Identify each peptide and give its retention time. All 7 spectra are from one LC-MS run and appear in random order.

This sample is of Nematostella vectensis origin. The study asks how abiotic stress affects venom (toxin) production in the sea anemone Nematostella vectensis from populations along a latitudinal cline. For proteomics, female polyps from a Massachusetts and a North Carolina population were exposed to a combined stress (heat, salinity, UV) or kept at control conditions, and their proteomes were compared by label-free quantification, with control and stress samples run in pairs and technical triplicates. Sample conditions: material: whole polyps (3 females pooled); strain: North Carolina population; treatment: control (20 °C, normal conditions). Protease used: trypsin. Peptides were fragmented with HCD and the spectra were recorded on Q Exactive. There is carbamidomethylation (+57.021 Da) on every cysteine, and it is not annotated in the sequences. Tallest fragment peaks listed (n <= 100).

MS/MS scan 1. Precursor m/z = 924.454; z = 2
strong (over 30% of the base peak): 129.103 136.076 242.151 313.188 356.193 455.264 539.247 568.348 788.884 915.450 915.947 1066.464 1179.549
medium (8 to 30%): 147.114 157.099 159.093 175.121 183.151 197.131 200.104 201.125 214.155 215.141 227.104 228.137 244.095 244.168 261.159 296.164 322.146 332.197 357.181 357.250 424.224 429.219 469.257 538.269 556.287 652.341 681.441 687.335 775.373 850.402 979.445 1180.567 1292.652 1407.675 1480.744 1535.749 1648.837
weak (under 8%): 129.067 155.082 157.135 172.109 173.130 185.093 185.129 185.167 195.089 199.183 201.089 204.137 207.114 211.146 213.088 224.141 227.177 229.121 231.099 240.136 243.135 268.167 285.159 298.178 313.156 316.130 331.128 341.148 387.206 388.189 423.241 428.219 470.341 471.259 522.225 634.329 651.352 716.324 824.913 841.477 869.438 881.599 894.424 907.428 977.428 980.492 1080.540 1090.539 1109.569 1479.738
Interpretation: QALQDLLSEYMSHAGGK [99%]
Ions assigned: 147.114 -> y_1+, 204.137 -> y_2+, 261.159 -> y_3+, 332.197 -> y_4+, 469.257 -> y_5+, 556.287 -> y_6+, 687.335 -> y_7+, 850.402 -> y_8+, 979.445 -> y_9+, 1066.464 -> y_10+, 1179.549 -> y_11+, 1292.652 -> y_12+, 1407.675 -> y_13+, 1535.749 -> y_14+, 1648.837 -> y_15+, 824.913 -> y_15++, 200.104 -> b_2+, 313.188 -> b_3+, 129.103 -> y_1-H2O+, 296.164 -> b_3-NH3+, 423.241 -> b_4-H2O+, 424.224 -> b_4-NH3+, 538.269 -> b_5-H2O+, 539.247 -> b_5-NH3+, 651.352 -> b_6-H2O+, 652.341 -> b_6-NH3+, 980.492 -> b_9-H2O+, 172.109 -> a_2+, 915.450 -> precursor-H2O++, 915.947 -> precursor-NH3++, 357.181 -> int LQD, 428.219 -> int ALQD, 136.076 -> Imm-Y
Elution time: 120.2 minutes

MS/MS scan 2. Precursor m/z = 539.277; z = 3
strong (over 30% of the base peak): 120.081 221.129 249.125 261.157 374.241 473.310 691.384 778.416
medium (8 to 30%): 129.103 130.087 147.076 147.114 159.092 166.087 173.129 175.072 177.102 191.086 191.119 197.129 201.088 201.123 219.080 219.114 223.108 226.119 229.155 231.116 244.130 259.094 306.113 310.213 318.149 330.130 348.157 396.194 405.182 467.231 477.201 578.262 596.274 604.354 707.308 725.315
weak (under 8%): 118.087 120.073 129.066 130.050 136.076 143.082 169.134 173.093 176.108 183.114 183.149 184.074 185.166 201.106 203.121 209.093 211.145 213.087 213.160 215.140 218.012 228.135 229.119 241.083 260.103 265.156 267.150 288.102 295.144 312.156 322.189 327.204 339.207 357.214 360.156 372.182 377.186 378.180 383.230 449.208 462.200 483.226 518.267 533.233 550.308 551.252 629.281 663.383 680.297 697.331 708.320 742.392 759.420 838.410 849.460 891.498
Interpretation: TFFAEEISSMVLNK [99%]
Ions assigned: 147.114 -> y_1+, 261.157 -> y_2+, 374.241 -> y_3+, 473.310 -> y_4+, 604.354 -> y_5+, 691.384 -> y_6+, 778.416 -> y_7+, 891.498 -> y_8+, 249.125 -> b_2+, 396.194 -> b_3+, 467.231 -> b_4+, 596.274 -> b_5+, 725.315 -> b_6+, 838.410 -> b_7+, 129.103 -> y_1-H2O+, 130.087 -> y_1-NH3+, 244.130 -> y_2-NH3+, 357.214 -> y_3-NH3+, 231.116 -> b_2-H2O+, 378.180 -> b_3-H2O+, 578.262 -> b_5-H2O+, 707.308 -> b_6-H2O+, 221.129 -> a_2+, 147.076 -> int SS-CO, 173.093 -> int AE-CO, 173.129 -> int IS-CO, 175.072 -> int SS, 183.114 -> int IS-H2O, 185.166 -> int VL-CO, 191.086 -> int SM-CO, 191.119 -> int FA-CO, 201.088 -> int AE, 201.123 -> int IS, 213.160 -> int VL, 219.080 -> int SM, 219.114 -> int FA, 228.135 -> int LN, 241.083 -> int EE-H2O, 259.094 -> int EE, 267.150 -> int FF-CO, 288.102 -> int SSM-H2O, 295.144 -> int FF, 306.113 -> int SSM, 318.149 -> int SMV, 327.204 -> int VLN, 330.130 -> int AEE, 348.157 -> int FAE, 405.182 -> int SSMV, 477.201 -> int FAEE, 120.081 -> Imm-F
Elution time: 128.7 minutes

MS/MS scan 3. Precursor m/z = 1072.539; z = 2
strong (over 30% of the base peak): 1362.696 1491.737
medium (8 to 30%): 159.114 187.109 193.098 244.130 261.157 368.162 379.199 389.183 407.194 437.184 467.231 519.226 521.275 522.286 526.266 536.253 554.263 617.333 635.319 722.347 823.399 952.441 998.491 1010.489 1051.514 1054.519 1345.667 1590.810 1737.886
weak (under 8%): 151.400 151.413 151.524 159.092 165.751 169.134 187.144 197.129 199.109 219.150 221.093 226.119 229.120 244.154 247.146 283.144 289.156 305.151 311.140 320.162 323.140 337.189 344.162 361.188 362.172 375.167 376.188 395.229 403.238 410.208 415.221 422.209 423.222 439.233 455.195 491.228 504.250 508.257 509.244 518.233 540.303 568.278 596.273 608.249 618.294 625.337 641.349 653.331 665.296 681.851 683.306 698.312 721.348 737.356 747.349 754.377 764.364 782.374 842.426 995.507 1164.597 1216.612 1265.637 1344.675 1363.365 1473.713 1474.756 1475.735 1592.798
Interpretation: SVGYFVEPTIVETSNPYNK [99%]
Ions assigned: 261.157 -> y_2+, 521.275 -> y_4+, 635.319 -> y_5+, 722.347 -> y_6+, 823.399 -> y_7+, 952.441 -> y_8+, 1051.514 -> y_9+, 1164.597 -> y_10+, 1265.637 -> y_11+, 1362.696 -> y_12+, 681.851 -> y_12++, 1491.737 -> y_13+, 1590.810 -> y_14+, 1737.886 -> y_15+, 187.109 -> b_2+, 244.130 -> b_3+, 407.194 -> b_4+, 554.263 -> b_5+, 653.331 -> b_6+, 782.374 -> b_7+, 504.250 -> y_4-NH3+, 618.294 -> y_5-NH3+, 1344.675 -> y_12-H2O+, 1345.667 -> y_12-NH3+, 1473.713 -> y_13-H2O+, 226.119 -> b_3-H2O+, 389.183 -> b_4-H2O+, 536.253 -> b_5-H2O+, 764.364 -> b_7-H2O+, 159.114 -> a_2+, 379.199 -> a_4+, 526.266 -> a_5+, 625.337 -> a_6+, 754.377 -> a_7+, 193.098 -> int GY-CO, 199.109 -> int PT, 219.150 -> int FV-CO, 221.093 -> int GY, 229.120 -> int VE, 247.146 -> int FV, 283.144 -> int YF-CO, 311.140 -> int YF, 320.162 -> int VGY, 368.162 -> int GYF, 375.167 -> int NPY, 376.188 -> int FVE, 410.208 -> int YFV, 467.231 -> int VGYF, 540.303 -> int PTIVE, 641.349 -> int PTIVET
Elution time: 107.4 minutes

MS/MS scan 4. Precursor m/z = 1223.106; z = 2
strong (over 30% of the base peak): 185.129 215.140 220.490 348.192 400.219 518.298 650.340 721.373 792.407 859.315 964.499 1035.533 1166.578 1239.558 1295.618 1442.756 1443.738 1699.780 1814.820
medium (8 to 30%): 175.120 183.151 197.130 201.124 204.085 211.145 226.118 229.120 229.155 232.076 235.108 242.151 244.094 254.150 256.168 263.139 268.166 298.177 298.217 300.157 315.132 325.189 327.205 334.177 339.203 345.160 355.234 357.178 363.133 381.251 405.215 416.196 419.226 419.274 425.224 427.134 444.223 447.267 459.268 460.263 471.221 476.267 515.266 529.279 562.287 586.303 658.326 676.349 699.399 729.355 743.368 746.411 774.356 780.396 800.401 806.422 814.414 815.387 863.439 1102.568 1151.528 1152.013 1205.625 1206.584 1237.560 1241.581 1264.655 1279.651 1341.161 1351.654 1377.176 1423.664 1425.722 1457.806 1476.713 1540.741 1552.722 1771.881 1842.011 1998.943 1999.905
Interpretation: LAYVALDFEQEMATAAASSSLEK [99%]
Ions assigned: 476.267 -> y_4+, 650.340 -> y_6+, 721.373 -> y_7+, 792.407 -> y_8+, 863.439 -> y_9+, 964.499 -> y_10+, 1035.533 -> y_11+, 1166.578 -> y_12+, 1295.618 -> y_13+, 1423.664 -> y_14+, 1552.722 -> y_15+, 1699.780 -> y_16+, 1814.820 -> y_17+, 1998.943 -> y_19+, 185.129 -> b_2+, 348.192 -> b_3+, 447.267 -> b_4+, 518.298 -> b_5+, 746.411 -> b_7+, 300.157 -> int ALD, 334.177 -> int AYV, 405.215 -> int AYVA
Elution time: 136.7 minutes

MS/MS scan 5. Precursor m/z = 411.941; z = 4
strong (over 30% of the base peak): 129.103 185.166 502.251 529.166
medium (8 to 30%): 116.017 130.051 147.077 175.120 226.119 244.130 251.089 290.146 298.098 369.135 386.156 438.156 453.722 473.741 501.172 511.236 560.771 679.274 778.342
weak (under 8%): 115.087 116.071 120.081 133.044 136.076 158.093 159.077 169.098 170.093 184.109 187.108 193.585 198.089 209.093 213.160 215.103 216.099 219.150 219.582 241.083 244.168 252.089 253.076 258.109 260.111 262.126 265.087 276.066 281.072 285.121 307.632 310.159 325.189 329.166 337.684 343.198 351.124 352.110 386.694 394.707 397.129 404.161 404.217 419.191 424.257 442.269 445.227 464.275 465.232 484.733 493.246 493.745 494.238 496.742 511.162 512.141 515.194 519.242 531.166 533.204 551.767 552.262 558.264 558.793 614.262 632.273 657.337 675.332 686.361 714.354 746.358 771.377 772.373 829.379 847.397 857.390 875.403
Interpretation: CHACIGGTNVREDR [99%]
Ions assigned: 175.120 -> y_1+, 290.146 -> y_2+, 419.191 -> y_3+, 337.684 -> y_5++, 394.707 -> y_6++, 445.227 -> y_7++, 473.741 -> y_8++, 502.251 -> y_9++, 558.793 -> y_10++, 298.098 -> b_2+, 369.135 -> b_3+, 529.166 -> b_4+, 265.087 -> b_4++, 158.093 -> y_1-NH3+, 558.264 -> y_4-NH3+, 657.337 -> y_5-NH3+, 771.377 -> y_6-NH3+, 493.246 -> y_9-H2O++, 351.124 -> b_3-H2O+, 133.044 -> a_1+, 501.172 -> a_4+, 159.077 -> int GT, 198.089 -> int TN-H2O, 216.099 -> int TN, 493.745 -> y_9-H2O++ M+1
Elution time: 22.1 minutes

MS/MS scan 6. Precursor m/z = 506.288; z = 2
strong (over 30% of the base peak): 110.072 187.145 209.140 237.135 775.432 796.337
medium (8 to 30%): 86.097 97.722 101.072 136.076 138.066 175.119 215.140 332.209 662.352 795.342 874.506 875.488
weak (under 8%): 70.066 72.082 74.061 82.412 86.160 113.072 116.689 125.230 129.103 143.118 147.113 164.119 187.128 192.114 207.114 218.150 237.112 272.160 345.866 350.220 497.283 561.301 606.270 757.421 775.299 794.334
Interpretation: HVLTSLGER [99%]
Ions assigned: 175.119 -> y_1+, 561.301 -> y_5+, 662.352 -> y_6+, 775.432 -> y_7+, 874.506 -> y_8+, 237.135 -> b_2+, 350.220 -> b_3+, 757.421 -> y_7-H2O+, 332.209 -> b_3-H2O+, 209.140 -> a_2+, 497.283 -> precursor-H2O++, 187.145 -> int LT-CO, 215.140 -> int LT, 72.082 -> Imm-V, 74.061 -> Imm-T, 86.097 -> Imm-L/I, 110.072 -> Imm-H
Elution time: 40.1 minutes

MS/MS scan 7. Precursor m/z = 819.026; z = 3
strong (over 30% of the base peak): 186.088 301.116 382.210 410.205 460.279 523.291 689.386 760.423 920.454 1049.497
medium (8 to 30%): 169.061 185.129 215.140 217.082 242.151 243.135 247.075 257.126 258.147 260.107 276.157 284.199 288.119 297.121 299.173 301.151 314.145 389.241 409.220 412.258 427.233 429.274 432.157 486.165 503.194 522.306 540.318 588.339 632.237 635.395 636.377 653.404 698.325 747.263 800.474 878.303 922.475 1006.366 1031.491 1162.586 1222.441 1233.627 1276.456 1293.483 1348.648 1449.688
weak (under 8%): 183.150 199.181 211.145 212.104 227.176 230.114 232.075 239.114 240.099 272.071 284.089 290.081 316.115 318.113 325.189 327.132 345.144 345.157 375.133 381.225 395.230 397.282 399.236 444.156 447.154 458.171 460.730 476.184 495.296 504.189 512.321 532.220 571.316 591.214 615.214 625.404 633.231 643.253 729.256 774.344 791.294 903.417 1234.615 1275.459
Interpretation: NADMAEDMQTDAIECATQALEK [99%]
Ions assigned: 276.157 -> y_2+, 389.241 -> y_3+, 460.279 -> y_4+, 588.339 -> y_5+, 689.386 -> y_6+, 760.423 -> y_7+, 920.454 -> y_8+, 460.730 -> y_8++, 1049.497 -> y_9+, 1162.586 -> y_10+, 1233.627 -> y_11+, 1348.648 -> y_12+, 1449.688 -> y_13+, 186.088 -> b_2+, 301.116 -> b_3+, 432.157 -> b_4+, 503.194 -> b_5+, 632.237 -> b_6+, 747.263 -> b_7+, 878.303 -> b_8+, 1006.366 -> b_9+, 1222.441 -> b_11+, 1293.483 -> b_12+, 258.147 -> y_2-H2O+, 571.316 -> y_5-NH3+, 1031.491 -> y_9-H2O+, 169.061 -> b_2-NH3+, 284.089 -> b_3-NH3+, 486.165 -> b_5-NH3+, 615.214 -> b_6-NH3+, 729.256 -> b_7-H2O+, 1275.459 -> b_12-H2O+, 1276.456 -> b_12-NH3+, 185.129 -> int AI, 212.104 -> int QT-H2O, 215.140 -> int IE-CO, 217.082 -> int TD, 230.114 -> int QT, 232.075 -> int CA, 243.135 -> int IE, 247.075 -> int DM, 260.107 -> int MQ, 272.071 -> int EC-H2O, 288.119 -> int TDA, 290.081 -> int EC, 301.151 -> int ATQ, 316.115 -> int AED, 318.113 -> int ADM, 327.132 -> int QTD-H2O, 345.144 -> int QTD, 375.133 -> int DMQ, 447.154 -> int DMAE, 476.184 -> int DMQT
Elution time: 123.0 minutes